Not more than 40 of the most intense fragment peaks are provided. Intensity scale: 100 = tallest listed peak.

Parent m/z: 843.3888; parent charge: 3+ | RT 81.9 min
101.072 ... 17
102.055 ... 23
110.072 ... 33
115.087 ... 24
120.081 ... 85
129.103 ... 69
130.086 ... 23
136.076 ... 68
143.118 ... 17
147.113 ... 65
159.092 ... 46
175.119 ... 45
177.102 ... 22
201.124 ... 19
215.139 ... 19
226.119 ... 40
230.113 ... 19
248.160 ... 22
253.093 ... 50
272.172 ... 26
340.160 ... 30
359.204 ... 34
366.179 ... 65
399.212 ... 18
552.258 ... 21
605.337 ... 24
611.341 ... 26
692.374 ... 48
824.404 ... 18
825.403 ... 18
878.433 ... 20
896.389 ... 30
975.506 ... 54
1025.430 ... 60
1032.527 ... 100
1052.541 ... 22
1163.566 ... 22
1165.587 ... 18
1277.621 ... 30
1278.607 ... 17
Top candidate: DHIWSQEEPQNMGPWSFVSPR at M+1 (90%)
Modifications: none; Molecular formula: C113H159N31O34S; Theoretical neutral mass: 2526.1386 Da; Share of listed intensity explained: 63%; Protein: 2-oxoadipate dehydrogenase complex component E1 (DHTKD1, Q96HY7); Position in protein: 858-878; Protein's organism: Homo sapiens; Precursor neutral mass: 2527.145 Da (M+1 peak); Order taken from the database: D1-H2, S5-E7, P9-Q10, P14-W15, F17-V18
Marked peaks: 175.119 [y1 +R]; 272.172 [y2 +P]; 359.204 [y3 +S]; 605.337 [y5 +FV]; 692.374 [y6 +S]; 975.506 [y8 +PW]; 1032.527 [y9 +G]; 1163.566 [y10 +M]; 1277.621 [y11 +N]; 253.093 [b2 +DH]; 366.179 [b3 +I]; 552.258 [b4 +W]; 896.389 [b7 +SQE]; 1025.430 [b8 +E]; 226.119 [PQ internal]; 340.160 [PQN internal]; 101.072 [immonium Q]; 102.055 [immonium E]; 110.072 [immonium H]; 120.081 [immonium F]; 159.092 [immonium W]

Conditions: The sample comes from Homo sapiens. Sample conditions: material: liver tissue; method: LC-MS/MS, Q Exactive HF. Digestion: trypsin. How were the ions fragmented? By HCD.